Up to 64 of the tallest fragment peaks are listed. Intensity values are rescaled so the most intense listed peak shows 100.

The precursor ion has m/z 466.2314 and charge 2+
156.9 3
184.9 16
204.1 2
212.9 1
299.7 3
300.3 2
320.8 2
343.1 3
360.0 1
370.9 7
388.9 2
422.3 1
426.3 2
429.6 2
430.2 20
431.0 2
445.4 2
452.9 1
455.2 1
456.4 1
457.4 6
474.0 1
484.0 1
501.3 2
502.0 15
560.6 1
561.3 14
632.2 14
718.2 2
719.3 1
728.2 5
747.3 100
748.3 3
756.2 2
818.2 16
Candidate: IADAMPEGK
Confidence: very high
Modified residues: none; Molecular formula: C39H66N10O14S; Calculated mass: 930.4481 Da; Mass error: +0.2 ppm; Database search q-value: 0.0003; Neutral mass: 930.448 Da; Stretches of unproven order: P6-E7, G8-K9
Peak annotations: 430.2 [y_4]; 561.3 [y_5]; 632.2 [y_6]; 747.3 [y_7]; 818.2 [y_8]; 184.9 [b_2]; 370.9 [b_4]; 502.0 [b_5]; 728.2 [b_7]; 156.9 [a_2]; 343.1 [a_4]; 457.4 [p-H2O++]; 748.3 [y_7 M+1]

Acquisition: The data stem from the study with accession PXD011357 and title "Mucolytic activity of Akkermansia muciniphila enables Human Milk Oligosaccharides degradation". Sampled organism(s): Akkermansia muciniphila ATCC BAA-835. Experimental condition: strain: Muc T (ATCC BAA-835); material: cells; genotype: wild type; medium: basal medium with 0.5% purified mucin; time: 15 h. Enzyme used for proteolysis: trypsin. The fragmentation method was CID, and the measurements were made on LTQ Orbitrap. Low-resolution MS/MS; allow 0.5 m/z on fragment masses.